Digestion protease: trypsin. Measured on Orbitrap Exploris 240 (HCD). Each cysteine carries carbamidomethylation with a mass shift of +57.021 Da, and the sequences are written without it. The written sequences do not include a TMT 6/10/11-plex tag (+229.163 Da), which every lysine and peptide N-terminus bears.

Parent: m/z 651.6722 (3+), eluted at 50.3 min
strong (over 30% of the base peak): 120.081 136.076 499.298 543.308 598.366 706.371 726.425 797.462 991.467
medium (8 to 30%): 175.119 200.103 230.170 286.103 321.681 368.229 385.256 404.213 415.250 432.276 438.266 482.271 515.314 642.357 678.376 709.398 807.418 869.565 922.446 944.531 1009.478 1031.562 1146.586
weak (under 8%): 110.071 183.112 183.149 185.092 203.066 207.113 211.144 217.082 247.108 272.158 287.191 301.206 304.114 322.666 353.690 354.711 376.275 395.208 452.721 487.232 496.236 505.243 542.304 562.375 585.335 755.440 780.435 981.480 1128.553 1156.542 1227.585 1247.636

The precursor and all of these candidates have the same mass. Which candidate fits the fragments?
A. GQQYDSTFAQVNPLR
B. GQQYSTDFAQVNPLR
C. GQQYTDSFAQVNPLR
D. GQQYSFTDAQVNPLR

Final answer: C, GQQYTDSFAQVNPLR. Matched fragment ions of the b and y series: 15 for A, 15 for B, 19 for C and 13 for D.

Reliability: 99%
Peak labels:
120.081 imm(F)
136.076 imm(Y)
175.119 y1+
183.149 int PL-CO
200.103 int AQ
203.066 int DS
211.144 int PL
217.082 int TD
230.170 cleaved tag
286.103 int TDS-H2O
287.191 b1+
304.114 int TDS
368.229 y3-NH3+
385.256 y3+
415.250 b2+
482.271 y4-NH3+
499.298 y4+
515.314 a3+
543.308 b3+
598.366 y5+
678.376 a4+
706.371 b4+
709.398 y6-NH3+
726.425 y6+
780.435 y7-NH3+
797.462 y7+
807.418 b5+
922.446 b6+
944.531 y8+
981.480 a7+
991.467 b7-H2O+
1009.478 b7+
1031.562 y9+
1128.553 a8+
1146.586 y10+
1156.542 b8+
1227.585 b9+
1247.636 y11+